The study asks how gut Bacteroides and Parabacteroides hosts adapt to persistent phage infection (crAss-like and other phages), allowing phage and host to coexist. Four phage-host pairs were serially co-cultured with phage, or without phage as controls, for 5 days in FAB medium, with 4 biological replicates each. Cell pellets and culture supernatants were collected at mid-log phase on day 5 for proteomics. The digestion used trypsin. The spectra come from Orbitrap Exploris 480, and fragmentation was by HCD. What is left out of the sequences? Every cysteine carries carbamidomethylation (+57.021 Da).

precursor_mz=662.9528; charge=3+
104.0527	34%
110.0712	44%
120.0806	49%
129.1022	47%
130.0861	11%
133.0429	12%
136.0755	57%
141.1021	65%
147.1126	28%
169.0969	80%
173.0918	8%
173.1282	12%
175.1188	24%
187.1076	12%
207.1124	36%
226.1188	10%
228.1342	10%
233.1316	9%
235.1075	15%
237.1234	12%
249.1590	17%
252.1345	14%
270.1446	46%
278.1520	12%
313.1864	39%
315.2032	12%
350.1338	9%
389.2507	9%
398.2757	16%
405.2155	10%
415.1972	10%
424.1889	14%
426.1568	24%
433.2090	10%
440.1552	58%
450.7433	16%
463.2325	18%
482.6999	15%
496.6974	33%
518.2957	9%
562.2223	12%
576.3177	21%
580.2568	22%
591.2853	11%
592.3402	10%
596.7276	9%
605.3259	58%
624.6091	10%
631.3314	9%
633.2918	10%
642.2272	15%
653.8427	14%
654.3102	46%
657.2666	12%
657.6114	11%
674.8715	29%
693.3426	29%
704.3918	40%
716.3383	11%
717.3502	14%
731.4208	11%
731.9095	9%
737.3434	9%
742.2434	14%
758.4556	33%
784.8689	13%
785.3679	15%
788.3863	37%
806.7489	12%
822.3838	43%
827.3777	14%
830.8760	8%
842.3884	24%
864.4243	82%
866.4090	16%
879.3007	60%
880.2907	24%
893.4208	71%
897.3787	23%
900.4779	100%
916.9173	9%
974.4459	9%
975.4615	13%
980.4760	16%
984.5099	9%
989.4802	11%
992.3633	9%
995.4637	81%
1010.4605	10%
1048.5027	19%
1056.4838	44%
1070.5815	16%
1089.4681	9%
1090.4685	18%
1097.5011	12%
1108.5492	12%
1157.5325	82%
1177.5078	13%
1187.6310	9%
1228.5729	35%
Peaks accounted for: 175.12 [y1 +R]; 389.25 [y3 +LT]; 518.30 [y4 +E]; 605.33 [y5 +S]; 704.39 [y6 +V]; 864.42 [y7 +C]; 995.46 [y8 +M]; 1108.55 [y9 +I]; 716.34 [y12^2 +ADH]; 784.87 [y13^2 +H]; 842.39 [y14^2 +D]; 624.61 [y16^3 +GM]; 742.24 [b7]; 879.30 [b8 +H]; 440.16 [b8^2]; 496.70 [b9^2 +I]; 562.22 [b10^2 +M]; 642.23 [b11^2 +C]; 1228.57 [y10-NH3]; 104.05 [imm(M)]; 110.07 [imm(H)]; 133.04 [imm(C(cam))]; 785.37 [y13^2 13C]
Interpretation: N[Deamidated]GMDHADHIMCVSELTR
P(correct): 95%
Close rivals: none
Mods: deamidation on N1 | Calculated mass: 1985.8394 Da | Backbone bonds with an ion: 13 of 16 | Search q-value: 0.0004 | Neutral mass: 1985.837 Da | Residues whose order the peaks leave open: G2-M3, A6-D7, L15-T16